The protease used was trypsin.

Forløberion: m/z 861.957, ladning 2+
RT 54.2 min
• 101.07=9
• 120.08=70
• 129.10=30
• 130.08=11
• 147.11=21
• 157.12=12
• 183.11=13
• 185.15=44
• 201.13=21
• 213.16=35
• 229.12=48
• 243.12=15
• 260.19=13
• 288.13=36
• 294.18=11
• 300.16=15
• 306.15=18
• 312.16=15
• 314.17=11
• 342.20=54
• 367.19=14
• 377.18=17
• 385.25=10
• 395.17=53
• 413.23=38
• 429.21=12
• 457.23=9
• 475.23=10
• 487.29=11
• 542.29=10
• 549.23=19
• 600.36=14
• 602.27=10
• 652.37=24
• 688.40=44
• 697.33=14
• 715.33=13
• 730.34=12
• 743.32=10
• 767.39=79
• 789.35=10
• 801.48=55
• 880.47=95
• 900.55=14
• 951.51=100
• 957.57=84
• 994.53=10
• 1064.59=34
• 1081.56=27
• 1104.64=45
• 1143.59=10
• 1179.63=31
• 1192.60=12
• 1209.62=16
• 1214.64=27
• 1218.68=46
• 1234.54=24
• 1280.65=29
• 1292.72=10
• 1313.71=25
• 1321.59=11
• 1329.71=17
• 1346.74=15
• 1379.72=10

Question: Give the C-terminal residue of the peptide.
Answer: K (lysine).

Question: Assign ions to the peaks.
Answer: y2 (260.19); y6 (688.40); y7 (801.48); y8 (900.55); y9 (957.57); y10 (1104.64); y11 (1218.68); y12 (1346.74); b3 (306.15); b4 (377.18); y12-NH3 (1329.71); b3-H2O (288.13); imm. Q (101.07); imm. F (120.08)

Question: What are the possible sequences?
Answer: ASFAQNFGVISNQVLK, fairly confident

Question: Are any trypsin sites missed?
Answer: No.

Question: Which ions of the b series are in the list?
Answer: b3 and b4.